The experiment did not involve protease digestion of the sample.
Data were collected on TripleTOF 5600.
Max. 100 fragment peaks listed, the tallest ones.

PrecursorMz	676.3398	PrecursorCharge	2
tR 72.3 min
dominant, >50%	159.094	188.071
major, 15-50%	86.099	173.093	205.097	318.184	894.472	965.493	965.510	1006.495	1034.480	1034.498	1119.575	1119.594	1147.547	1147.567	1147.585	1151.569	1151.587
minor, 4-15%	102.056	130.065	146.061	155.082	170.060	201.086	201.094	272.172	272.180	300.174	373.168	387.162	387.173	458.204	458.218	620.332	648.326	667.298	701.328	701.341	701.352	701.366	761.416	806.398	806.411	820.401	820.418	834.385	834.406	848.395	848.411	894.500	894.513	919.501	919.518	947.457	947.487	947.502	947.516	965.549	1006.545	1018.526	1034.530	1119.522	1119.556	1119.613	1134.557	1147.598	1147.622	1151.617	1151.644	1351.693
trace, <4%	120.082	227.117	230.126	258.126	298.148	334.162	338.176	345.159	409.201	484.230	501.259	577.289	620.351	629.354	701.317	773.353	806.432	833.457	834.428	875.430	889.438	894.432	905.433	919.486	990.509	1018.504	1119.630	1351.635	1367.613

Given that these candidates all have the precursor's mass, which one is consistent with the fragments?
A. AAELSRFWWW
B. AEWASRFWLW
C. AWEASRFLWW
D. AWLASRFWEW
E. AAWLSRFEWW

B, peptide AEWASRFWLW. How many b and y ions match? 3 for A, 12 for B, 9 for C, 5 for D and 3 for E.

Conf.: 0.99
What each peak is: {"86.099": "immonium L/I", "102.056": "immonium E", "120.082": "immonium F", "159.094": "immonium W", "173.093": "a(2)", "201.086": "b(2)", "205.097": "y(1)", "318.184": "y(2)", "387.162": "b(3)", "458.204": "b(4)", "501.259": "internal-WASR", "577.289": "internal-SRFW", "701.341": "b(6)", "848.411": "b(7)", "894.472": "y(6)", "947.487": "y(7)-H2O", "965.493": "y(7)", "1006.495": "a(8)", "1034.480": "b(8)", "1119.575": "a(9)", "1134.557": "y(8)-NH3", "1147.567": "b(9)", "1151.587": "y(8)"}